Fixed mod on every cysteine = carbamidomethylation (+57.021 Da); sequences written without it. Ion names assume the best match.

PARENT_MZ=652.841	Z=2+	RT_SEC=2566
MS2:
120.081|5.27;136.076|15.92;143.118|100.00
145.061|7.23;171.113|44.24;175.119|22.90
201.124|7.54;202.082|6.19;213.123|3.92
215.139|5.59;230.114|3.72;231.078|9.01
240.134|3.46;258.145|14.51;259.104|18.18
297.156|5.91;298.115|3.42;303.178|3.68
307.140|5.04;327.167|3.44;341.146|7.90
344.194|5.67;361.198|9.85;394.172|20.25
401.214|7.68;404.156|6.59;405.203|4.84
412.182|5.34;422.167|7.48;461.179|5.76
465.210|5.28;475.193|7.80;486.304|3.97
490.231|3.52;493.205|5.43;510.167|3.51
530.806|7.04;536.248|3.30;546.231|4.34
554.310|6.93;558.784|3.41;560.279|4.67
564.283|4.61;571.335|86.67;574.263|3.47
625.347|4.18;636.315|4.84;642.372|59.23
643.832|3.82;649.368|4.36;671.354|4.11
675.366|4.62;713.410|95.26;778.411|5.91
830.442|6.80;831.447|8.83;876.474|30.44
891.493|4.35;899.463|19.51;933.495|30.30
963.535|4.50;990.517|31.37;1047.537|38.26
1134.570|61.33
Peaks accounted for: [(175.119, "y_1 +R"), (361.198, "y_2 +W"), (571.335, "y_4 +PI"), (642.372, "y_5 +A"), (713.410, "y_6 +A"), (876.474, "y_7 +Y"), (933.495, "y_8 +G"), (990.517, "y_9 +G"), (1047.537, "y_10 +G"), (1134.570, "y_11 +S"), (171.113, "b_2 +GI"), (258.145, "b_3 +S"), (554.310, "y_4-NH3"), (625.347, "y_5-NH3"), (558.784, "y_11-H2O++"), (240.134, "b_3-H2O"), (297.156, "b_4-H2O"), (574.263, "b_7-H2O"), (143.118, "a_2"), (643.832, "p-H2O++"), (145.061, "int(SG)"), (201.124, "int(IS)"), (202.082, "int(SGG)"), (259.104, "int(SGGG)"), (136.076, "immonium Y")]
Best match: GISGGGYAAPIWR
Confidence: 99%
Chemical formula: C60H89N17O16; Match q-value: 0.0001; Taxon: Synechocystis sp.; Measured neutral mass: 1303.667 Da; Order taken from the database: G1-I2, P10-I11

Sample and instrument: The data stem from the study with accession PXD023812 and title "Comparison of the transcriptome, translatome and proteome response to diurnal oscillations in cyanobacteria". Species of origin: Synechocystis sp. PCC 6803 substr. GT-I. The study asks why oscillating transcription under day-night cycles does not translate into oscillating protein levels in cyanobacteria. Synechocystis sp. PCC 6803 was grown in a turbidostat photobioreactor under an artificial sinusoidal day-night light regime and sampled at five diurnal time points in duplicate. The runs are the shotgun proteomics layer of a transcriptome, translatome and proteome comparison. Conditions of this sample: strain: PCC 6803 substrain GT-I; material: cells; medium: BG-11; setting: turbidostat photobioreactor, artificial day-night light regime, 7% CO2. The protease here was trypsin. The spectra come from Q Exactive HF, and fragmentation was by HCD.